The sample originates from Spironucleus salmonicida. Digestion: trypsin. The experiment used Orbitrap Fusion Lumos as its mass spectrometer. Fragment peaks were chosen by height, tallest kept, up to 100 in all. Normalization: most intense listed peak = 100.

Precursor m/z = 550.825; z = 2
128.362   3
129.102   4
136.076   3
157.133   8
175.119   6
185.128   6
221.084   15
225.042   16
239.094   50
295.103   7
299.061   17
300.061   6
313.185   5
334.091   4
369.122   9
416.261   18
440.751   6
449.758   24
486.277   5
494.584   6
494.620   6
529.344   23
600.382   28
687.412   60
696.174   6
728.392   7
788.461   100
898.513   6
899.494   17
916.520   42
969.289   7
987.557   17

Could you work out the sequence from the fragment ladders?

At charge 2+, a precursor m/z of 550.825 gives a neutral mass of 1099.635 Da.

The y ions, taken from the C-terminus, build up from water plus a proton (19.018):
y1 175.119: +156.101 = R
y3 416.261: +241.142 = possibly L/I + Q
y4 529.344: +113.083 = L/I
y5 600.382: +71.038 = A
y6 687.412: +87.030 = S
y7 788.461: +101.049 = T
y8 916.520: +128.059 = Q
y9 987.557: +71.037 = A
Taking the last y ion from MH+ leaves 113.09 = L/I

b ions read from the N-terminal end; the starting point is a proton (1.007):
b2 185.128: +184.121 = possibly A + L/I
b3 313.185: +128.057 = Q

Reading, N- to C-terminus: LAQTSAL<241.142>R (unresolved stretches are given as masses). Mass does not tell L from I, so L stands for either.

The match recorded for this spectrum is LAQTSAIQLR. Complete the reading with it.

241.142: QL, 241.143 by calculation
Peptide mass: 1099.635 Da (calculated).

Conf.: high
Interpreted peaks: 157.13 a2; 175.12 y1; 185.13 b2; 313.19 b3; 416.26 y3; 449.76 y8-H2O++; 529.34 y4; 600.38 y5; 687.41 y6; 788.46 y7; 898.51 y8-H2O; 899.49 y8-NH3; 916.52 y8; 987.56 y9